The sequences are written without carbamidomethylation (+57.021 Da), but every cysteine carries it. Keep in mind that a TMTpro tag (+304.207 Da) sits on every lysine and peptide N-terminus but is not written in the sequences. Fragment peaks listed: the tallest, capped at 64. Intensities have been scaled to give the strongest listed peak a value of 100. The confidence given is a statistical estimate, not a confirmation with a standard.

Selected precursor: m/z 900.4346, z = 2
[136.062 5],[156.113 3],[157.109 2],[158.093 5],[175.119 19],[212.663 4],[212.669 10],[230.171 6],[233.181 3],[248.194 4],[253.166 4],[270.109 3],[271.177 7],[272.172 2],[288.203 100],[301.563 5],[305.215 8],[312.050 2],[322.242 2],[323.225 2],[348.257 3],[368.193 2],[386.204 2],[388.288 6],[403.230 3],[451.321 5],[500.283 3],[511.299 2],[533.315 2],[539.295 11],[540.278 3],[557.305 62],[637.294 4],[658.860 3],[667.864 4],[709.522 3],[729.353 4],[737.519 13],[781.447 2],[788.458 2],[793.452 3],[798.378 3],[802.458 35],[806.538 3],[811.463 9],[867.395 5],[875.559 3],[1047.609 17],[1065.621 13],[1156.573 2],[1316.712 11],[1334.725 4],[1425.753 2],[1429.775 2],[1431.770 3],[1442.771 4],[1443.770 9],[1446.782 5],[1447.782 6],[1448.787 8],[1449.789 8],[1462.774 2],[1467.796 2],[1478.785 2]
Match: KS[Phospho]S[Phospho]GDGPDLR - secure
PTMs: phosphorylation on S2 and phosphorylation on S3 | Calculated mass: 1798.8513 Da | Mass error: +1.9 ppm | Explained intensity: 51% | Bonds covered: 7 of 9 | Stretches of unproven order: G4-D5
Marked peaks:
[136.062 5] = ?,[156.113 3] = ?,[157.109 2] = y1-18,[158.093 5] = y1-17,[175.119 19] = y1,[212.663 4] = ?,[212.669 10] = ?,[230.171 6] = ?,[233.181 3] = ?,[248.194 4] = ?,[253.166 4] = ?,[270.109 3] = int. DGP,[271.177 7] = y2-17,[272.172 2] = ?,[288.203 100] = y2,[301.563 5] = ?,[305.215 8] = intact tag,[312.050 2] = ?,[322.242 2] = ?,[323.225 2] = ?,[348.257 3] = ?,[368.193 2] = ?,[386.204 2] = y3-17,[388.288 6] = ?,[403.230 3] = y3,[451.321 5] = ?,[500.283 3] = y4,[511.299 2] = ?,[533.315 2] = ?,[539.295 11] = y5-18,[540.278 3] = y5-17,[557.305 62] = y5,[637.294 4] = ?,[658.860 3] = ?,[667.864 4] = ?,[709.522 3] = a1,[729.353 4] = y7,[737.519 13] = b1,[781.447 2] = ?,[788.458 2] = ?,[793.452 3] = ?,[798.378 3] = y8-98,[802.458 35] = ?,[806.538 3] = b2-98,[811.463 9] = ?,[867.395 5] = ?,[875.559 3] = ?,[1047.609 17] = ?,[1065.621 13] = ?,[1156.573 2] = ?,[1316.712 11] = ?,[1334.725 4] = ?,[1425.753 2] = ?,[1429.775 2] = ?,[1431.770 3] = ?,[1442.771 4] = ?,[1443.770 9] = ?,[1446.782 5] = ?,[1447.782 6] = ?,[1448.787 8] = ?,[1449.789 8] = ?,[1462.774 2] = ?,[1467.796 2] = ?,[1478.785 2] = ?

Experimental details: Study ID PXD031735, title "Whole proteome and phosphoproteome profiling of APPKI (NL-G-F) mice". The sample material stems from Mus musculus. Conditions of this sample: material: brain. Protein cleavage by trypsin. Fragmentation: HCD; instrument: Q Exactive HF.